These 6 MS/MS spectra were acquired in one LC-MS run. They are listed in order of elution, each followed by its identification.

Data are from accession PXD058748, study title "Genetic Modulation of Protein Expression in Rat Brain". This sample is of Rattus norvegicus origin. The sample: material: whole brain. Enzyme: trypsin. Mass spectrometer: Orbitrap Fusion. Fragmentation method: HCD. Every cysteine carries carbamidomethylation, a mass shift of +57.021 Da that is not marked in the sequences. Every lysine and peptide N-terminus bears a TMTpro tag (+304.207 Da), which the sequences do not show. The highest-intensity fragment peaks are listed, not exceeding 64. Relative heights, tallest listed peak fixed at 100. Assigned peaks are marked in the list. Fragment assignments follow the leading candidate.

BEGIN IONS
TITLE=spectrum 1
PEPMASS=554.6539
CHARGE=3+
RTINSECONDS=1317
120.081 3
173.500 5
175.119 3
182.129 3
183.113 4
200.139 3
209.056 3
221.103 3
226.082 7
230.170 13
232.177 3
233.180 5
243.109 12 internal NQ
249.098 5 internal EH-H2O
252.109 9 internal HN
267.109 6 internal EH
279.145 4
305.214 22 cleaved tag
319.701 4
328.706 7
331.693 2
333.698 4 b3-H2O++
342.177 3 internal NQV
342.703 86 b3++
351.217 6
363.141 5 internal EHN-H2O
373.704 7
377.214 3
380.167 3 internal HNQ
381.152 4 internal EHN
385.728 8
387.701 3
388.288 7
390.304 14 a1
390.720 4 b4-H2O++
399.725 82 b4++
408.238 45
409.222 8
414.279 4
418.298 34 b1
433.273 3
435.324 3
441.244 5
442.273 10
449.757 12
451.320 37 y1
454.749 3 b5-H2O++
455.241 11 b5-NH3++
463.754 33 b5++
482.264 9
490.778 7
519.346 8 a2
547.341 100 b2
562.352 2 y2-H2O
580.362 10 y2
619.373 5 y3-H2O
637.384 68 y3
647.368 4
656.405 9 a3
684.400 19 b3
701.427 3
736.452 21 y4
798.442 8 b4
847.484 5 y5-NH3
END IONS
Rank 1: IEHNQVGEK
Probability: 99%
Other candidates: -
Bond coverage: 8 of 8; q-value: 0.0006

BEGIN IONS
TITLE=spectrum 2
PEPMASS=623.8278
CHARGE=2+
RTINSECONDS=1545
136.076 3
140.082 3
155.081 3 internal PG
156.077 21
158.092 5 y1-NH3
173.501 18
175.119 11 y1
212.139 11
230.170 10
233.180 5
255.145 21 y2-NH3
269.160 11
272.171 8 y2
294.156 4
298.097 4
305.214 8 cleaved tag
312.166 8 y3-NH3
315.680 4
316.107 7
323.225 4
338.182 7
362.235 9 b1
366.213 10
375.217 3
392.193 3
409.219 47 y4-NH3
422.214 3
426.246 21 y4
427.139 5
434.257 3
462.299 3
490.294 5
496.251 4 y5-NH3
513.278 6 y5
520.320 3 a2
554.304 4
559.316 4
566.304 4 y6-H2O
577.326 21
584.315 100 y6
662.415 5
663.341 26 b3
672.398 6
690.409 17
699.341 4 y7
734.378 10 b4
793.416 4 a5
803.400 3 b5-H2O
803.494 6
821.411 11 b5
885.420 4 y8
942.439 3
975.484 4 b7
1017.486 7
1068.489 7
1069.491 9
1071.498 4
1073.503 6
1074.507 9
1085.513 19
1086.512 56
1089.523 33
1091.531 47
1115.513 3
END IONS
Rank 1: GWDASPGPR
Probability: 99%
Other candidates: -
Bond coverage: 7 of 8; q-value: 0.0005

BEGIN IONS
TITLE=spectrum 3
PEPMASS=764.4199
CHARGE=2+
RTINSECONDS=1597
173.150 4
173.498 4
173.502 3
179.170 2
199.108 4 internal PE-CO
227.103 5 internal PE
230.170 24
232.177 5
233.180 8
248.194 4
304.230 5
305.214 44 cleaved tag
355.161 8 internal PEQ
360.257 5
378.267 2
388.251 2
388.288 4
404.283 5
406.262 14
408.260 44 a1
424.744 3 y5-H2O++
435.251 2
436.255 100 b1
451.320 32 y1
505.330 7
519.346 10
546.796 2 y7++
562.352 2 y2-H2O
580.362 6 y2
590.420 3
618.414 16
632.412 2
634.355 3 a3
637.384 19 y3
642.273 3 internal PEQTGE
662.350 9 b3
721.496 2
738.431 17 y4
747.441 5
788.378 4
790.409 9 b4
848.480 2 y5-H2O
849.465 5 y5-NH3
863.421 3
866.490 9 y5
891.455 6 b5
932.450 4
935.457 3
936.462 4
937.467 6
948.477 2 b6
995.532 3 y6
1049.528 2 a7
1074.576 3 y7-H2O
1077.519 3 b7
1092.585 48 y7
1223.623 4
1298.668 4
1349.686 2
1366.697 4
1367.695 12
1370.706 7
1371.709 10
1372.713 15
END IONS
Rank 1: MPEQTGEK
Probability: 99%
Other candidates: -
Bond coverage: 7 of 7; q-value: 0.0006

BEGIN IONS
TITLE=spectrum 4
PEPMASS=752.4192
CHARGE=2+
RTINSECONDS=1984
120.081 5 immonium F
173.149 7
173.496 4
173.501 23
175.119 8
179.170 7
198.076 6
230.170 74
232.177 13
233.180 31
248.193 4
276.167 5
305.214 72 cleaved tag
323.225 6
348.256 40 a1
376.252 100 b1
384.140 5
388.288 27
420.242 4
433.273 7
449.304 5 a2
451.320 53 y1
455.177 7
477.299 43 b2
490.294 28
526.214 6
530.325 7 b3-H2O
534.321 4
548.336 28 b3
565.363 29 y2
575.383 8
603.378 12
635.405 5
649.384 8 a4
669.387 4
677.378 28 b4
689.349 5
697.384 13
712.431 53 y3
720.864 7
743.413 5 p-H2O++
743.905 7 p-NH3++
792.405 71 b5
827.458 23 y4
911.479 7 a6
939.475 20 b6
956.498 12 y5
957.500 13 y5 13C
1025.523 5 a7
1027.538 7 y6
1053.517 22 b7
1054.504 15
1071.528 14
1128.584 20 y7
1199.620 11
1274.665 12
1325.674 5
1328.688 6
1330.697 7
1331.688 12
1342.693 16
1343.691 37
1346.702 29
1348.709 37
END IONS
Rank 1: ATAEDFNK
Probability: 99%
Other candidates: -
Bond coverage: 7 of 7; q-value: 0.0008

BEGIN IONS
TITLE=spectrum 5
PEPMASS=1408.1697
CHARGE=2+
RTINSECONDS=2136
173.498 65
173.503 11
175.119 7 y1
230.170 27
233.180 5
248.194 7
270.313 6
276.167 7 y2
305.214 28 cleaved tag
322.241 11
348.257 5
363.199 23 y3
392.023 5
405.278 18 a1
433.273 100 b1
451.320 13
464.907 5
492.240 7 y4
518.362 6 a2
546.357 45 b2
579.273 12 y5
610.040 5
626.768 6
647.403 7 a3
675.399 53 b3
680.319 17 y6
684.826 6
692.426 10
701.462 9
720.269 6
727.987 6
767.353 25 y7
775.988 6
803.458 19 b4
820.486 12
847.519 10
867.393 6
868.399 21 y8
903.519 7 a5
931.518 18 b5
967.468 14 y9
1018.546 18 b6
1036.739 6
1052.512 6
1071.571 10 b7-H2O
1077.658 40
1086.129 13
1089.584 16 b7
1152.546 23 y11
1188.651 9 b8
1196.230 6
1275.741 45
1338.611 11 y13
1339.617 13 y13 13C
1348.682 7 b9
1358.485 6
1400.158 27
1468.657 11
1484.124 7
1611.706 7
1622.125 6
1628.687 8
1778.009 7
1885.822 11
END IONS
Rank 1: QLEQQSAVCEGEGQVTSTSESTR
Probability: 99%
Other candidates: -
Bond coverage: 20 of 22; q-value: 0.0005

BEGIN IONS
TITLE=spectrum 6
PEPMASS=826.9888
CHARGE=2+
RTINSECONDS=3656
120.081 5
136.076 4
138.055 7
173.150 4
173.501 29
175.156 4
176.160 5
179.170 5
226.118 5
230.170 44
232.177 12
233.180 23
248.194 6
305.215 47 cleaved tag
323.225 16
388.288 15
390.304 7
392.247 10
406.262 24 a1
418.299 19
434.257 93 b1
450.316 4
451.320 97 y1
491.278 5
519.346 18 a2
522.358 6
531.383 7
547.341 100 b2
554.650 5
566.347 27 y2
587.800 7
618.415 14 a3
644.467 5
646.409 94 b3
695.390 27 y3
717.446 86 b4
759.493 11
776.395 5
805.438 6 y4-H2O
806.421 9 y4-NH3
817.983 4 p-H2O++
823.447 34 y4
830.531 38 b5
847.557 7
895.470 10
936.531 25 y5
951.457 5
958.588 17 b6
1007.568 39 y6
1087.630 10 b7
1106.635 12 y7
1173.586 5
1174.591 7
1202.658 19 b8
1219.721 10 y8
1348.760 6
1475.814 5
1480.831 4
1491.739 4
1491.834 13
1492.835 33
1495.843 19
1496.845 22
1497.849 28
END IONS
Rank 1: ELVALQEDK
Probability: 99%
Other candidates: -
Bond coverage: 8 of 8; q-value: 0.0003